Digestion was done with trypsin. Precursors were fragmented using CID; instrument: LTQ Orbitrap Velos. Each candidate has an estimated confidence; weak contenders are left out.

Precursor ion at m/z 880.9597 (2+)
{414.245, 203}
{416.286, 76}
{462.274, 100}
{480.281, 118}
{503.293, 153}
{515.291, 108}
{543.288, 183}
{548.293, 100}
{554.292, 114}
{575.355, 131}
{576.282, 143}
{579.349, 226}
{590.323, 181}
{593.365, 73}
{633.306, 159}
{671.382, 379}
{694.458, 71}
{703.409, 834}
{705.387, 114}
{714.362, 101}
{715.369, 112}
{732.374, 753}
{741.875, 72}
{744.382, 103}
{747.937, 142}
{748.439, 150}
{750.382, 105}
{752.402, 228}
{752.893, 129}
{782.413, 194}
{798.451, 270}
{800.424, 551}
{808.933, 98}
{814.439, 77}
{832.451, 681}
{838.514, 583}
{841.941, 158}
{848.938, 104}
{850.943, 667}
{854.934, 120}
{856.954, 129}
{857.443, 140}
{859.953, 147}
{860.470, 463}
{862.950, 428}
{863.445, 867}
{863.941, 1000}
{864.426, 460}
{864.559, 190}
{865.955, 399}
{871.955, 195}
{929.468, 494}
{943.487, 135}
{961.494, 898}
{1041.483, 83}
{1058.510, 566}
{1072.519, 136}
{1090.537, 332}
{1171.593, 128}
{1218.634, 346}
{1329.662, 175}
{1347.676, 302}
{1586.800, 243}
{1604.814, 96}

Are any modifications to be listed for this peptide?
None.

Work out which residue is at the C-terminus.
R, that is, arginine.

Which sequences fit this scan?
SGLREKEEELSGLSAR, near certain, 99%

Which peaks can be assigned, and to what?
961.494  y9
703.409  y7
832.451  y8
1058.510  b9
800.424  b7
929.468  b8
671.382  b6
1218.634  y11
1090.537  y10
1347.676  y12
1586.800  b15
414.245  b4
871.955  precursor-H2O++
782.413  b7-H2O
543.288  b5
590.323  y6
1329.662  y12-H2O
503.293  y5
1072.519  y10-H2O
943.487  y9-H2O
1171.593  b10
515.291  a5
808.933  y14++
1041.483  b9-NH3
814.439  y8-H2O

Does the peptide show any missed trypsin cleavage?
2 (after R4 and K6).

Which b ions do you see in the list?
b4, b5, b6, b7, b8, b9, b10 and b15.